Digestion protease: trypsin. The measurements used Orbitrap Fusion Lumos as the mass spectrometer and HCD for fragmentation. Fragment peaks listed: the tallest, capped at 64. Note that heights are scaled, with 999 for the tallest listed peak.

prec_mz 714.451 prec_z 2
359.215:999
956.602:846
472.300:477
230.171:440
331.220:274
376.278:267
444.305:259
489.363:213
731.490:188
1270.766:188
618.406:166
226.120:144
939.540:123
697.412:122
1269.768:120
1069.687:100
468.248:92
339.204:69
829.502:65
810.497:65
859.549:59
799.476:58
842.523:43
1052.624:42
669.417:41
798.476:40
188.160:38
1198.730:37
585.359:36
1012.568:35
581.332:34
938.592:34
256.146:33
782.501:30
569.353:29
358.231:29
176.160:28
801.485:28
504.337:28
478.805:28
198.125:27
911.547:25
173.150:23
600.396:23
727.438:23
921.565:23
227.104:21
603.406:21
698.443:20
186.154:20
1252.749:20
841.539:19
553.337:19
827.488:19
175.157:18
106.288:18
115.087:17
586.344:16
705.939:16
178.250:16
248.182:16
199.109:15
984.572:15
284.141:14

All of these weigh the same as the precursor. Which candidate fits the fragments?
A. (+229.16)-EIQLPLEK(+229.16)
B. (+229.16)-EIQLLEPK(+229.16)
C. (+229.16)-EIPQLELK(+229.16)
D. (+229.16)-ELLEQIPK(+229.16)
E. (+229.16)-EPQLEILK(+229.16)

Select C ((+229.16)-EIPQLELK(+229.16)). Count the b and y ions that match: 10 for A, 8 for B, 15 for C, 7 for D and 8 for E.

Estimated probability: 0.99
Fragment matches:
198.125,int(PQ-CO)
226.120,int(PQ)
230.171,whole tag
331.220,a1
339.204,int(IPQ)
359.215,b1
376.278,y1
444.305,a2
468.248,int(PQLE)
472.300,b2
478.805,y6^2+
489.363,y2
569.353,b3
581.332,int(PQLEL)
600.396,y3-H2O
618.406,y3
669.417,a4
697.412,b4
705.939,prec-NH3^2+
731.490,y4
782.501,a5
810.497,b5
841.539,y5-H2O
842.523,y5-NH3
859.549,y5
911.547,a6
938.592,y6-H2O
939.540,b6
956.602,y6
1052.624,b7
1069.687,y7